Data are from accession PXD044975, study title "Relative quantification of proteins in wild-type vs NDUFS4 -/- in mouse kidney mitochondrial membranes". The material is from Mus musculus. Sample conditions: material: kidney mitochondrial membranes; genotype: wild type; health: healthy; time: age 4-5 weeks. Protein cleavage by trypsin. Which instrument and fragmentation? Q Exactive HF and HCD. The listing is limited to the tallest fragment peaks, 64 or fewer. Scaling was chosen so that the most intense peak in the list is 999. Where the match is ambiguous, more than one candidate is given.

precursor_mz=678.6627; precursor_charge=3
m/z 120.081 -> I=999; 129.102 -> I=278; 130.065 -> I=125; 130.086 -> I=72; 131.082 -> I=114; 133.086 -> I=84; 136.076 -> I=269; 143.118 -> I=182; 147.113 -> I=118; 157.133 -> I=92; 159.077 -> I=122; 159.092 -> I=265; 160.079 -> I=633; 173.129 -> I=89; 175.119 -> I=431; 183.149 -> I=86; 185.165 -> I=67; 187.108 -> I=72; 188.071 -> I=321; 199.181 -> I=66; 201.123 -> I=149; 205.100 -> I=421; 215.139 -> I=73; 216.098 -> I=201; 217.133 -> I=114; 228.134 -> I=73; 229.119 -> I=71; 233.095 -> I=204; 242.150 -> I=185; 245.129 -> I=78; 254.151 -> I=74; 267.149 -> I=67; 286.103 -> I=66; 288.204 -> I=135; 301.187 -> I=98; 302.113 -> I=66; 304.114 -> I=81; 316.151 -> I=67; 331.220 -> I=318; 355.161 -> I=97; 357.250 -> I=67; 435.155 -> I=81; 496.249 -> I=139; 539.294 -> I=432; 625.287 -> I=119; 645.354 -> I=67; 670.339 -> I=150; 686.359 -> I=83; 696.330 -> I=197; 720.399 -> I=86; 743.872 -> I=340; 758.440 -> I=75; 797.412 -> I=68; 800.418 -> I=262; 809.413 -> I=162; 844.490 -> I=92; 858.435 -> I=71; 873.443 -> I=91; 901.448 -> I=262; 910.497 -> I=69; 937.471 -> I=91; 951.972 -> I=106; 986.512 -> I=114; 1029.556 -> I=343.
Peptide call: MTSDIFFDNFIISGDRR (prob. 99%)
PTMs: none | Molecular formula: C90H136N24O28S | Monoisotopic mass: 2032.9677 Da | Error: -0.7 ppm | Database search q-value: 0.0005 | Source protein: Calnexin (Canx, P35564) | Protein positions: 430-446 | Cleavage: one end was not made by the enzyme | Order not shown by the fragments: S3-D4, F7-D8, N9-D15
Peak assignments:
mz,ion
120.08,imm(F)
175.12,y1
205.10,a2
233.10,b2
286.10,internal TSD-H2O
302.11,b3-H2O
304.11,internal TSD
316.15,internal SDI
331.22,y2
435.16,b4
539.29,y9^2
670.34,y11^2
686.36,y6-NH3
743.87,y12^2
800.42,y13^2
901.45,y15^2
951.97,y16^2